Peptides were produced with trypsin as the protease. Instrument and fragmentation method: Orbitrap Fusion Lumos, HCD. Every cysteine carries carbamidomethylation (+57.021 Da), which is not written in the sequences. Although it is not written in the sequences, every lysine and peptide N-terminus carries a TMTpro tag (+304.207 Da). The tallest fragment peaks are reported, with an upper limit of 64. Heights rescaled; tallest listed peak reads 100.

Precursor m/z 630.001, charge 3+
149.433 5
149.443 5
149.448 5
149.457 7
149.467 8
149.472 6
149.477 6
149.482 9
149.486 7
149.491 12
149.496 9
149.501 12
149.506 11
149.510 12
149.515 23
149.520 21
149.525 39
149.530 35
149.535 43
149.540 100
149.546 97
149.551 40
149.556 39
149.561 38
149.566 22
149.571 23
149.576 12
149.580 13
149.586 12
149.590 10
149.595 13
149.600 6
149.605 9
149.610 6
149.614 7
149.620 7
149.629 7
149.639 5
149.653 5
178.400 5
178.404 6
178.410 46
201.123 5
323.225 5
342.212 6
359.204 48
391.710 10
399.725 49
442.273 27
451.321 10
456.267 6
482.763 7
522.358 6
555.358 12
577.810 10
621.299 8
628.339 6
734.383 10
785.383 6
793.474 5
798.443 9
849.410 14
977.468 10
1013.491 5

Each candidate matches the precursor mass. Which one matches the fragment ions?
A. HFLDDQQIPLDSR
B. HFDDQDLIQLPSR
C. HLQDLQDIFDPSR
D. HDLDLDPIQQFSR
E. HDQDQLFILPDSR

C. Matches (b and y ions) = 1 for A, 2 for B, 12 for C, 1 for D and 1 for E.

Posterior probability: 0.99
Assignments:
342.212: b3++
359.204: y3
399.725: b4++
442.273: b1
456.267: b5++
555.358: b2
577.810: b7++
621.299: y5
734.383: y6
798.443: b4
849.410: y7
977.468: y8